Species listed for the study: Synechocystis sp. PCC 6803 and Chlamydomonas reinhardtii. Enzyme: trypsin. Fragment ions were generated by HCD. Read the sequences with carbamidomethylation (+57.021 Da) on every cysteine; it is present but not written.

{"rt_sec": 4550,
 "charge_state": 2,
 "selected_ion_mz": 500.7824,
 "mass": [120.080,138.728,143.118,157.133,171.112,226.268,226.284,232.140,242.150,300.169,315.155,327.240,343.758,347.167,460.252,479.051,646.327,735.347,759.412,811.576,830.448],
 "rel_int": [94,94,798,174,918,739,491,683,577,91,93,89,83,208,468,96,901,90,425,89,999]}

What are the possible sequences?
#1 AVALWIDGR (confident)

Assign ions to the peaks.
232.14: y2
347.17: y3
460.25: y4
646.33: y5
759.41: y6
830.45: y7
171.11: b2
242.15: b3
315.16: y5-NH3++
143.12: a2
300.17: internal-LW

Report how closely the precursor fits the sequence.
Calculated m/z: 500.7824; error: +0.1 ppm.

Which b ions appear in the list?
b2 and b3.

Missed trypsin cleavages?
None were missed.